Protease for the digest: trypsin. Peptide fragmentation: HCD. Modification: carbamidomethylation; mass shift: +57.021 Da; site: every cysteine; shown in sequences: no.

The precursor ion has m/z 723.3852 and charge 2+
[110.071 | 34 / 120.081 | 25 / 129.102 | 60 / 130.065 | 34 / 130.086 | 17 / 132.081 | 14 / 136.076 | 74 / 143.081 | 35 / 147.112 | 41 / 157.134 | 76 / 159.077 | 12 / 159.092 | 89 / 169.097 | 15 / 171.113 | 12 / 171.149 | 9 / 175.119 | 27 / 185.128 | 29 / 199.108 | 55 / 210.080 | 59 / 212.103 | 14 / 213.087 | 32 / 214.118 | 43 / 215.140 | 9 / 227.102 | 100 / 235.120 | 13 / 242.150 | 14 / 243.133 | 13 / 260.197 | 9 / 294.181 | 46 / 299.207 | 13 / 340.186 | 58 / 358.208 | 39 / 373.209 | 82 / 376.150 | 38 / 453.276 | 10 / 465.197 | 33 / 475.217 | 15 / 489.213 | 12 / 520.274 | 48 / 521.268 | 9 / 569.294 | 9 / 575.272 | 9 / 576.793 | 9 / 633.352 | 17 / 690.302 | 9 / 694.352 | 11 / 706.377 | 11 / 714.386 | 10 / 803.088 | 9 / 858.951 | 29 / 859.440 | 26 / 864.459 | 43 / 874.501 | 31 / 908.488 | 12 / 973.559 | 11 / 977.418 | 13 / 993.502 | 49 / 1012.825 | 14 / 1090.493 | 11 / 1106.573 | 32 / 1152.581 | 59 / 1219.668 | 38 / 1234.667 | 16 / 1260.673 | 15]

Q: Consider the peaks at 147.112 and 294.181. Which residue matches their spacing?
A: The two peaks differ by 147.069; this matches phenylalanine (F), residue mass 147.068.

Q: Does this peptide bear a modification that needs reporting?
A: None to report.

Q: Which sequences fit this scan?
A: PELLEGIREDFK
Conf.: 99%

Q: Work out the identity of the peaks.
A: F immonium = 120.081, y1-18 = 129.102, y1-17 = 130.086, y1 = 147.112, a2 = 199.108, b2 = 227.102, y2 = 294.181, b3 = 340.186, b4 = 453.276, b10^2+ = 576.793, y5 = 694.352, precursor-18^2+ = 714.386, y7 = 864.459, y8 = 993.502, y9 = 1106.573, b10 = 1152.581, y10 = 1219.668